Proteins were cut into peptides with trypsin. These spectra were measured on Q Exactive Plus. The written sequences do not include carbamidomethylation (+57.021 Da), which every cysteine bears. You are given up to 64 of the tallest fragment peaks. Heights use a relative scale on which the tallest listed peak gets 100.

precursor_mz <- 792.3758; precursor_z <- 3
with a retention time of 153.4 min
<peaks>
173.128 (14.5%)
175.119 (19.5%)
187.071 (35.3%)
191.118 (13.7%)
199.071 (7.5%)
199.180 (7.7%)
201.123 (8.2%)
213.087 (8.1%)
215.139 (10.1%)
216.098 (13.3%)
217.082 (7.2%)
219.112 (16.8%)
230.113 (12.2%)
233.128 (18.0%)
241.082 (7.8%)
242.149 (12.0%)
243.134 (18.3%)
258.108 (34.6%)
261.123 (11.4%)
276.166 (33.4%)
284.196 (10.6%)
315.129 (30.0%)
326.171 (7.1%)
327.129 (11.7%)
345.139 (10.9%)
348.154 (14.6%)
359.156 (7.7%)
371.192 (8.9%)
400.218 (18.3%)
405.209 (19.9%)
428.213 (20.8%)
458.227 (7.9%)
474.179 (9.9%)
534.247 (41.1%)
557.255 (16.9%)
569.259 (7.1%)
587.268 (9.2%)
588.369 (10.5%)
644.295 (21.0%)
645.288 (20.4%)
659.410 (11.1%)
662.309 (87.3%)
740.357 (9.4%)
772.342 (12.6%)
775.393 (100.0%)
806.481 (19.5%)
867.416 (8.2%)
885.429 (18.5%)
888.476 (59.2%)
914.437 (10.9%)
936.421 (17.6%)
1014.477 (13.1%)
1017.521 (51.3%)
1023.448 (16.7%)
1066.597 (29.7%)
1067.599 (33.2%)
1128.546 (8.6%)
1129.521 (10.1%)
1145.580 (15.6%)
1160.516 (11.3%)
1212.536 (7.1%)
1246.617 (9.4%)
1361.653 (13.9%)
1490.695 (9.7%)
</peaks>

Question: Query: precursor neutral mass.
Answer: 2374.106 Da, where the mass equals 3 times (m/z − 1.00728).

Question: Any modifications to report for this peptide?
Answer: Yes: deamidation on Q10.

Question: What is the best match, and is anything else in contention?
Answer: DAAGLESQLQ(deam)DTQELLQEETR [98%]

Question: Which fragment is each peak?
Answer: 175.119 (y1+) | 187.071 (b2+) | 199.071 (int(ES-H2O)) | 215.139 (int(LE-CO)) | 216.098 (int(SQ)) | 217.082 (int(ES)) | 230.113 (a3+) | 242.149 (int(QL)) | 243.134 (int(LE)) | 258.108 (b3+) | 276.166 (y2+) | 315.129 (b4+) | 327.129 (int(ESQ-H2O)) | 345.139 (int(ESQ)) | 359.156 (int(TQE)) | 371.192 (int(QLQ(deam))) | 400.218 (a5+) | 405.209 (y3+) | 428.213 (b5+) | 458.227 (int(LESQ)) | 474.179 (int(Q(deam)DTQ)) | 534.247 (y4+) | 557.255 (b6+) | 645.288 (y5-NH3+) | 662.309 (y5+) | 772.342 (b8+) | 775.393 (y6+) | 867.416 (b9-H2O+) | 885.429 (b9+) | 888.476 (y7+) | 1014.477 (b10+) | 1017.521 (y8+) | 1128.546 (y9-NH3+) | 1145.580 (y9+) | 1212.536 (b12-H2O+) | 1246.617 (y10+) | 1361.653 (y11+) | 1490.695 (y12+)

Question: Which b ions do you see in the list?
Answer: b2, b3, b4, b5, b6, b8, b9 and b10.

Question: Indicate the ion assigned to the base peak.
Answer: m/z 775.393 represents y6+, namely the last 6 residues (LQEETR), charge 1+.

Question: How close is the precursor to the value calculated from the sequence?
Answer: The m/z calculates to 792.3785, so the error is -3.4 ppm.

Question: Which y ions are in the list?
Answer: y1, y2, y3, y4, y5, y6, y7, y8, y9, y10, y11 and y12.